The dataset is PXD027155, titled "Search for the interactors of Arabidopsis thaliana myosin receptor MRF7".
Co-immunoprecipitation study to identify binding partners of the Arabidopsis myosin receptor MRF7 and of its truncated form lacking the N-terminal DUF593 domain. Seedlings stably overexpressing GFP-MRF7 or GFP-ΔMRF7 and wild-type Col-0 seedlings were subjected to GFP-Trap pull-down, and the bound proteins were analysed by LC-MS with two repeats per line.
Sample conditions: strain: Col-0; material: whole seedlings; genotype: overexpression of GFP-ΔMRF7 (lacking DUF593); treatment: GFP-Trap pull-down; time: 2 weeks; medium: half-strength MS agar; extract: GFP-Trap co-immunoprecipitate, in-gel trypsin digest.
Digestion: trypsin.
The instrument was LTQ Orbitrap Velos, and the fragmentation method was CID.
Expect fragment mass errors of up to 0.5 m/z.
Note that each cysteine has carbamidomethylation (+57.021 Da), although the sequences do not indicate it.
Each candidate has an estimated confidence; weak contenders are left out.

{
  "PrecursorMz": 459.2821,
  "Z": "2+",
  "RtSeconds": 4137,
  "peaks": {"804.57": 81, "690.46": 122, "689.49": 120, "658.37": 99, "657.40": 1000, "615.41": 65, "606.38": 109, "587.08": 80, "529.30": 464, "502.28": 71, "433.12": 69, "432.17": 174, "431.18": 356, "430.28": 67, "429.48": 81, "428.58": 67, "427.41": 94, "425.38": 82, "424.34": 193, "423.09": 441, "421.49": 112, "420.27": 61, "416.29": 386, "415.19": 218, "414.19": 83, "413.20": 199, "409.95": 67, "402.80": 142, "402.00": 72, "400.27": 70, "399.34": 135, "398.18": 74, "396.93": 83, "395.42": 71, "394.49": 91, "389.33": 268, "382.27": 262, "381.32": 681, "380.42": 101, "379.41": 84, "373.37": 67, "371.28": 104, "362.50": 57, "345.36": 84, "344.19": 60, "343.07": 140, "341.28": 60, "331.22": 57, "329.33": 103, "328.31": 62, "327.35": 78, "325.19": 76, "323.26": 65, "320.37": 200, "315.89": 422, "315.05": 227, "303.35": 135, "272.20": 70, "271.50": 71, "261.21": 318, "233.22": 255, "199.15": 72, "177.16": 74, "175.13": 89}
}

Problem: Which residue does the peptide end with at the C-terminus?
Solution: Residue: arginine (R).

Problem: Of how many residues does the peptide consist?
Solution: Residue count: 7.

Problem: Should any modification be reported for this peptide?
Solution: Modifications to report: none.

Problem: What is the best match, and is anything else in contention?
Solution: IFQIIQR
Confidence: secure, 99%

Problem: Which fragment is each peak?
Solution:
mz,ion
175.13,y1+
303.35,y2+
416.29,y3+
529.30,y4+
657.40,y5+
329.33,y5++
804.57,y6+
402.80,y6++
261.21,b2+
389.33,b3+
502.28,b4+
615.41,b5+
399.34,y3-NH3+
371.28,b3-H2O+
233.22,a2+
658.37,y5+ M+1

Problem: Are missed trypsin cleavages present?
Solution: No site was missed.

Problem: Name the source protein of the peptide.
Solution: Isoleucine--tRNA ligase, chloroplastic/mitochondrial (OVA2, Q8RXK8), residues 840 to 846; number of other genes with the same peptide: 3.

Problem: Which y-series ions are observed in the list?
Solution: y1, y2, y3, y4, y5 and y6.

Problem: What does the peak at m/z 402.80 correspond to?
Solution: You are looking at y6++ at m/z 402.80, which corresponds to the last 6 residues (FQIIQR), charge 2+.